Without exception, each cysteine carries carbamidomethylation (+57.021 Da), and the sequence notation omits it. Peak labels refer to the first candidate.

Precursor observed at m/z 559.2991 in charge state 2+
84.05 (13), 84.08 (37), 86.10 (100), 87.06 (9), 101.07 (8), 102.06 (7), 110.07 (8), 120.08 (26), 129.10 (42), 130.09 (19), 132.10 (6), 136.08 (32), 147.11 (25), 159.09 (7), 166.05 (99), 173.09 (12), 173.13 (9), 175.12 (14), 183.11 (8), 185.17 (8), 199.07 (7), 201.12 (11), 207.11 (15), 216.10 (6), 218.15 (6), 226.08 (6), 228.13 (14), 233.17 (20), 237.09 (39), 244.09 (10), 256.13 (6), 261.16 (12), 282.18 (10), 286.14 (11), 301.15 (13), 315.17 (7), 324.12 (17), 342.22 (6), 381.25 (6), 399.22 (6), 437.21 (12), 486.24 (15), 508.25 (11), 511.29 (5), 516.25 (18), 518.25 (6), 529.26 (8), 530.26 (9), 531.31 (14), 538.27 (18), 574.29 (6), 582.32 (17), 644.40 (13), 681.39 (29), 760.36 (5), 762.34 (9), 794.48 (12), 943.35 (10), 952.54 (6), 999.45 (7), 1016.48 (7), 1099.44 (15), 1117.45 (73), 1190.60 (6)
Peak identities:
166.05,y1
237.09,y2
324.12,y3
437.21,y4
301.15,b3
511.29,b5
582.32,b6
681.39,b7
794.48,b8
952.54,b10
102.06,y1-CH4SO
173.09,y2-CH4SO
282.18,internal PLA
381.25,internal PLAV
84.08,imm. K-NH3
86.10,imm. L/I
Putative IDs:
1. KGDPLAVLSAM[Oxidation] 99%
PTMs: oxidation on M11
Share of listed intensity explained: 40%
Taxon: Sordaria macrospora
Observed mass: 1116.584 Da
Specificity: one end was not made by the enzyme

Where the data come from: The sample was taken from Sordaria macrospora. Recorded for this sample: material: mycelium; medium: Sordaria Westergaard's medium with 50 nM biotin and 40 mg/L arginine; time: 4 days growth; treatment: biotin boost 10 µM, 30 min; extract: biotin affinity purification (Strep-Tactin). Enzyme used for proteolysis: trypsin. The instrument was Q Exactive HF. Processing: isotope clusters collapsed and converted to charge 1; other peaks left as measured.